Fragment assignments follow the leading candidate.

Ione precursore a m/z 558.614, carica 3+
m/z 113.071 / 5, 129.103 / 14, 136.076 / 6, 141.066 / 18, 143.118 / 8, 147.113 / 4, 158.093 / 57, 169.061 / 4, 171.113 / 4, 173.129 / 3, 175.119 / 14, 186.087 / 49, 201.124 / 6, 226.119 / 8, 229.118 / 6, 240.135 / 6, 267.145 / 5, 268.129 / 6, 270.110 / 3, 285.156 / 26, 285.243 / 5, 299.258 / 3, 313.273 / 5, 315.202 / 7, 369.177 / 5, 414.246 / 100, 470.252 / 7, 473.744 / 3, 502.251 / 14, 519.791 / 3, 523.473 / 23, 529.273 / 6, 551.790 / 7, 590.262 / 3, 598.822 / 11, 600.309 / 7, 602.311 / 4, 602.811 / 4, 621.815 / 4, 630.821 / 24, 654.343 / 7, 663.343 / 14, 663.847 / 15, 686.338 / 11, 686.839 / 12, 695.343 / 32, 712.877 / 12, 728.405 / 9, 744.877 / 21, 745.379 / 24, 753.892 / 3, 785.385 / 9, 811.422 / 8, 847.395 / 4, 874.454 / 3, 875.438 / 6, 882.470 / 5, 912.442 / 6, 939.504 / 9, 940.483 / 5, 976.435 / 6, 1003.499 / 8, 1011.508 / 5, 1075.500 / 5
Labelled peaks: y1 (175.119), y4 (414.246), y5 (529.273), y6 (600.309), y7 (728.405), y8 (875.438), y9^2+ (473.744), y10 (1003.499), y10^2+ (502.251), y11^2+ (551.790), y12^2+ (602.311), y13^2+ (630.821), y14^2+ (695.343), y15^2+ (744.877), b2 (186.087), b3 (285.156), y10-64 (939.504), y10-64^2+ (470.252), y11-64^2+ (519.791), y13-64^2+ (598.822), y13-18^2+ (621.815), y14-64^2+ (663.343), y14-18^2+ (686.338), y15-64^2+ (712.877), b2-17 (169.061), b3-18 (267.145), b3-17 (268.129), a2 (158.093), int. AV-28 (143.118), int. AV (171.113), int. TV-28 (173.129), int. TV (201.124), int. VE (229.118), int. PAA (240.135), y12^2+ isotope (602.811), y14-64^2+ isotope (663.847), y14-18^2+ isotope (686.839), y15^2+ isotope (745.379)
Potential peptides:
* NAVEGTVGAM(ox)KADPAAR	99%
Calculated monoisotopic mass: 1672.8203 Da | Bonds covered: 13 of 16 | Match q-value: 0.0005 | Source protein: Toluene tolerance, Ttg2 family protein (C7S16_5588, A0AAW9CRC5) | Location: 30-46 | Species: Burkholderia thailandensis | Measured neutral mass: 1672.820 Da | Residues the ladder does not order: N1-A2, P14-A16

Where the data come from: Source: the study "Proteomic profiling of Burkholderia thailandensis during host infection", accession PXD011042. Organisms in this study: Homo sapiens and Burkholderia thailandensis. Click reaction with biotin-alkyne and streptavidin enrichment; short SDS-PAGE lane cut into 10 bands, in-gel trypsin digestion; nanoLC C18 coupled to Q Exactive, data-dependent top-15, label-free spectral counting. Protease used: trypsin. Data were collected on Q Exactive.